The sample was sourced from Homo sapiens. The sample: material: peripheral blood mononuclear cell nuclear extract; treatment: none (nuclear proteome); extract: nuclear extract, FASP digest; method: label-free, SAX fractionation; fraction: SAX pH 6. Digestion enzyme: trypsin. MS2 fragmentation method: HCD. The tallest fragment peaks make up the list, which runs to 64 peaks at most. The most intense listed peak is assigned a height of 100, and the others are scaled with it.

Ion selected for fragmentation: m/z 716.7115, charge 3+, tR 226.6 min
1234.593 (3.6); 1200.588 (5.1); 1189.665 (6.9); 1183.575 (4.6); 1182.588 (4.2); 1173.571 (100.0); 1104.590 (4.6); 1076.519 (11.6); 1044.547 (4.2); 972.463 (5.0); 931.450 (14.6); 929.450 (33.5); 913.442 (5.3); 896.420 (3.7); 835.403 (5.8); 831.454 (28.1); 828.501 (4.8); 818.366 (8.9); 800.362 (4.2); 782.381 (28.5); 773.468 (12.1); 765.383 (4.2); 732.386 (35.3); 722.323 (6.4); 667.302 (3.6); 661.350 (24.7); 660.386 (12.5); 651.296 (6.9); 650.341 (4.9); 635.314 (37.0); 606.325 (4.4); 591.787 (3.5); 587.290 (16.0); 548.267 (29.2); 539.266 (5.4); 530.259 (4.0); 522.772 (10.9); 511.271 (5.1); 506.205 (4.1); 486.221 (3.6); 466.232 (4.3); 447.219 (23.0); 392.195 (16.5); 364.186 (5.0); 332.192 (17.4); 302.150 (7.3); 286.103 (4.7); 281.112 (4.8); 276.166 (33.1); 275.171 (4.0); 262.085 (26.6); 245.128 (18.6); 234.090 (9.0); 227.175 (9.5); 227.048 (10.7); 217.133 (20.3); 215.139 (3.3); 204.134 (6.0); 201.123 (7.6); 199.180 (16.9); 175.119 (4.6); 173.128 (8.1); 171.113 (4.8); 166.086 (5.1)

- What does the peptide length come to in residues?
  21 residues in total.

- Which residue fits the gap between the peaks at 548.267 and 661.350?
  Peak-to-peak difference 113.083; matches leucine or isoleucine (L/I), residue mass 113.084.

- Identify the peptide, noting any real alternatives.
  - LITTNDC(+57.02)ILSSVVALTN(+0.98)GAGK | high, 99%

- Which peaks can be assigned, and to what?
  732.386  y8
548.267  y6
831.454  y9
661.350  y7
447.219  y5
332.192  y4
199.180  a2
931.450  b8
227.175  b2
818.366  b7
204.134  y2
913.442  b8-H2O
1200.588  b11-H2O
1104.590  y12
800.362  b7-H2O
275.171  y3
530.259  y6-H2O

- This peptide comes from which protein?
  Protein phosphatase 1 regulatory subunit 21 (PPP1R21, Q6ZMI0), residues 462 to 482.

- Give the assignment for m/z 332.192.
  m/z 332.192 is assigned as y4, that is, the last 4 residues (GAGK), charge 1+.